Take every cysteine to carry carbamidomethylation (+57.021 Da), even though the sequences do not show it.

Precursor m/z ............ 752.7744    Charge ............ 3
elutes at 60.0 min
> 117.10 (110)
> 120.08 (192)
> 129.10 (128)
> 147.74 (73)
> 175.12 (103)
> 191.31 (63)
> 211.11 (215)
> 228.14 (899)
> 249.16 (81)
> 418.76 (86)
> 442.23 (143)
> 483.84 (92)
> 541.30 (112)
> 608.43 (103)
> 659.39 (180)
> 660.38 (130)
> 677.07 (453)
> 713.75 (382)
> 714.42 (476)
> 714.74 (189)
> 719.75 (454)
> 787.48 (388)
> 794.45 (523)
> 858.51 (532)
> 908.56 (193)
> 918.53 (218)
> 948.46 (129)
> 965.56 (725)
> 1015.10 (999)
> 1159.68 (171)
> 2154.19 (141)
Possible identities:
1) VQVDVKMAILQIMKELNKR (prob. 99%)
Molecular formula: C99H178N28O27S2 | Calculated mass: 2255.2858 Da | Error: +6.9 ppm | Cleavages seen: 11 of 18
Explained peaks: 175.12 (y1) | 211.11 (b2-NH3) | 228.14 (b2) | 442.23 (b4) | 541.30 (b5) | 659.39 (y5) | 677.07 (y17(3+)) | 719.75 (y18(3+)) | 787.48 (y6) | 794.45 (y13(2+)) | 858.51 (y14(2+)) | 918.53 (y7) | 965.56 (y16(2+)) | 1015.10 (y17(2+)) | 1159.68 (y9)

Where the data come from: The sample was obtained from Homo sapiens. Digest: trypsin. Acquired with HCD fragmentation.